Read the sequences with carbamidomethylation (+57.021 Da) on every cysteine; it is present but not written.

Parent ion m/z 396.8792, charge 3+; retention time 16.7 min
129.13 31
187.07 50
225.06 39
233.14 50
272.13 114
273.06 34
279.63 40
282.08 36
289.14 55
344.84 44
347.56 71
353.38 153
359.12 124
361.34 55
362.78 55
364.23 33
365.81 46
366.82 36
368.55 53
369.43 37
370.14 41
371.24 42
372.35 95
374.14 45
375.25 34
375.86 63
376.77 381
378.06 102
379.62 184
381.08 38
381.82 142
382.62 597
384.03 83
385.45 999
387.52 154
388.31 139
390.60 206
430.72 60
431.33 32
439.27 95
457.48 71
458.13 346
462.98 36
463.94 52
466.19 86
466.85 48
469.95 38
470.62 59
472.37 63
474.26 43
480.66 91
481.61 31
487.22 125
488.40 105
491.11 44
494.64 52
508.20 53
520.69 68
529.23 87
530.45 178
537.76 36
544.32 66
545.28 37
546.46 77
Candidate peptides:
1. QETEGVGVITR [65%]
2. EVTTTKASHSK [15%]
The evidence is split between these peptides.
Neutral mass: 1187.616 Da
Annotated peaks for the leading candidate:
| m/z | ion |
|---|---|
| 359.12 | b3 |
| 372.35 | y3-NH3 |
| 466.19 | y9(2+) |

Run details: The sample was obtained from Mus musculus. The protein sample was treated with trypsin for digestion. Mass spectrometer: LTQ Orbitrap Elite. Fragmentation method: CID. Expect fragment mass errors of up to 0.5 m/z.